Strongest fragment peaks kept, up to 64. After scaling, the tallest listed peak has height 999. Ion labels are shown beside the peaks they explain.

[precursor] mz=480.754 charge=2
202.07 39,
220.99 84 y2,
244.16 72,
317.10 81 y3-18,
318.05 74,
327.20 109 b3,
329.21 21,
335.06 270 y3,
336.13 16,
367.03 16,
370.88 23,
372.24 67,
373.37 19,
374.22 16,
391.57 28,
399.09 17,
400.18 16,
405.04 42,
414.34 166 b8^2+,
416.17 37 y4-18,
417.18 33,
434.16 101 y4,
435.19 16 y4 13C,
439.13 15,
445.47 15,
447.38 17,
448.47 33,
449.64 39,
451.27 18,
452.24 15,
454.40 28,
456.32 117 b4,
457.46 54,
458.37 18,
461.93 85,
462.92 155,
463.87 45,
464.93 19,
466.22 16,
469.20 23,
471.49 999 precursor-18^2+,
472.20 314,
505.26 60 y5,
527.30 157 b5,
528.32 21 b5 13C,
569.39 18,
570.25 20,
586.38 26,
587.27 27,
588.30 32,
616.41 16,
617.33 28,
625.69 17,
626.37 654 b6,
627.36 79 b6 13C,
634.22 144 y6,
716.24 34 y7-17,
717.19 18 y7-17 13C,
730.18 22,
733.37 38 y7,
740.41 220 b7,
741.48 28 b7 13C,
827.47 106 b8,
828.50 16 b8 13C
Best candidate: KVVEAVNSD
Reliability: 0.99
Modified residues: none | Monoisotopic mass: 959.4924 Da | Matched intensity: 69% | From protein: DNA topoisomerase 2-beta (TOP2B, Q02880) | Location: 1515-1523 | Taxon: Homo sapiens | Order taken from the database: K1-V2

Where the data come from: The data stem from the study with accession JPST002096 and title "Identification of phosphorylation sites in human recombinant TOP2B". The sample is from Homo sapiens. Experimental condition: strain: HEK293 (protein source); material: recombinant deubiquitinated TOP2B protein, gel band; treatment: none (ERK storage buffer); method: nano C18 LC-MS/MS, LTQ-Orbitrap Velos Pro, CID top-10. The protease here was trypsin. The experiment used CID for fragmentation. MS2 resolution: low (0.5 m/z tolerance).